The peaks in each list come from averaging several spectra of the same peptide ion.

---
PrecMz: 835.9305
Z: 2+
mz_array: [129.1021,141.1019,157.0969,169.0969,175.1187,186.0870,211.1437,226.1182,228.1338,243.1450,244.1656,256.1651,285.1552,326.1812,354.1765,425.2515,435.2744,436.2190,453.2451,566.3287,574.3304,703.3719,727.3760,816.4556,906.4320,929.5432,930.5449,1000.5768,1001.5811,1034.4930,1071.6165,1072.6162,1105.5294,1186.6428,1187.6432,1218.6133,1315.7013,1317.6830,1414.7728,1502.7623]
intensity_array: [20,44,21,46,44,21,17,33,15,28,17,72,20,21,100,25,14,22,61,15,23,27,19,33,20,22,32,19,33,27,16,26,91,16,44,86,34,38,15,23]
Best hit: PAGQVIAQY[Oxidation]YEFLR, 0.99
Mods: oxidation on Y9
Matched intensity: 60%
Residues whose order the peaks leave open: P1-A2, Y10-E11, F12-L13
Explained peaks:
y_1: 175.1187
y_3: 435.2744
y_5: 727.3760
y_6: 906.4320
y_7: 1034.4930
y_8: 1105.5294
y_9: 1218.6133
y_10: 1317.6830
y_12: 1502.7623
b_2: 169.0969
b_3: 226.1182
b_4: 354.1765
b_5: 453.2451
b_6: 566.3287
b_5-NH3: 436.2190
a_2: 141.1019
a_4: 326.1812
a_5: 425.2515
internal GQ: 186.0870
internal QV: 228.1338
internal GQV: 285.1552

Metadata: The sample was prepared from Escherichia coli. Precursors were fragmented using HCD.